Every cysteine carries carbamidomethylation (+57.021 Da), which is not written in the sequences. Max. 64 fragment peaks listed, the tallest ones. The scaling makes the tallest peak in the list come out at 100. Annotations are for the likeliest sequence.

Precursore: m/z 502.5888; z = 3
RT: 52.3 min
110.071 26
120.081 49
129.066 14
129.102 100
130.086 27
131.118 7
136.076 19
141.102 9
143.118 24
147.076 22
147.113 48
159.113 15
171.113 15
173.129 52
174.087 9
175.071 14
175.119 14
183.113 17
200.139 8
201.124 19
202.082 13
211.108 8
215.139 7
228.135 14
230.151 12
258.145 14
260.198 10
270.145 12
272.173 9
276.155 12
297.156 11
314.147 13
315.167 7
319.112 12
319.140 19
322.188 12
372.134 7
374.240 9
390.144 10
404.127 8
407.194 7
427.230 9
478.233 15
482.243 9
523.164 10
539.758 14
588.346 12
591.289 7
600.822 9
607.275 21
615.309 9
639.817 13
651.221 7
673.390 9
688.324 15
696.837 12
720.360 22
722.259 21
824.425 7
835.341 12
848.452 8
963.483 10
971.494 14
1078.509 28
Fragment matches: [(129.102, "y1-H2O"), (147.113, "y1"), (1078.509, "y9"), (130.086, "y1-NH3"), (720.360, "y6"), (607.275, "y5"), (688.324, "y12-NH3++"), (478.233, "y4"), (539.758, "y9++"), (258.145, "y2-H2O"), (228.135, "b2"), (639.817, "y11++"), (276.155, "y2"), (696.837, "y12++"), (297.156, "b3-H2O"), (963.483, "y8"), (482.243, "y8++"), (200.139, "a2"), (211.108, "b2-NH3"), (848.452, "y7"), (315.167, "b3"), (407.194, "y3")]
Ranking:
#1 INSIDDKLEAMEK - high
Modifications: none; Intensity explained: 41%; Backbone bonds with an ion: 12 of 12; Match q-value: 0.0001; Species: Dehalobacter restrictus; Measured neutral mass: 1504.745 Da

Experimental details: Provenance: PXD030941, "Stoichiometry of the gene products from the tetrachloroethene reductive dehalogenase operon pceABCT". The sample is from Dehalobacter restrictus. Protease: trypsin. Data were collected with HCD fragmentation on Orbitrap Exploris 480.